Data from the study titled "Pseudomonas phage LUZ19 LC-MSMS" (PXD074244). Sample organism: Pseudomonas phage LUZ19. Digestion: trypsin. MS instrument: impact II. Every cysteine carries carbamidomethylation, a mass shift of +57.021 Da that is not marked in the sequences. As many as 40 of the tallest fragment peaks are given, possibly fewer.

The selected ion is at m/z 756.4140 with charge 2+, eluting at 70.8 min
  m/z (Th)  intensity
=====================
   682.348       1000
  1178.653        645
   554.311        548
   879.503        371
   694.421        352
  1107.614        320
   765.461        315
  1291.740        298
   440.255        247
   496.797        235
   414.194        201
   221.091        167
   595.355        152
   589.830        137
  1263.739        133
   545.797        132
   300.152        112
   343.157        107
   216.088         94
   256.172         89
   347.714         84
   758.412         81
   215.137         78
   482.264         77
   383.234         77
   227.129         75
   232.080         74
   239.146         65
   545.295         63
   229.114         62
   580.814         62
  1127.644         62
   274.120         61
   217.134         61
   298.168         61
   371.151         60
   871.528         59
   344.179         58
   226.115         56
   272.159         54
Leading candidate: VRPELVANLDALMA
Conf.: near certain, 99%
Theoretical neutral mass: 1510.8177 Da | Precursor error: -2.8 ppm | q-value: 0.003 | From protein: Phage particle protein (gp48, A9J7E5) | Taxon: Pseudomonas phage | Neutral mass: 1510.813 Da | Peptide ends: one end was not made by the enzyme
Fragment assignments: 383.234 (b7 2+), 440.255 (b8 2+), 496.797 (b9 2+), 545.797 (b10-NH3 2+), 554.311 (b10 2+), 589.830 (b11 2+), 595.355 (b5), 694.421 (b6), 765.461 (b7), 879.503 (b8), 1107.614 (b10), 1178.653 (b11), 1263.739 (a12), 1291.740 (b12)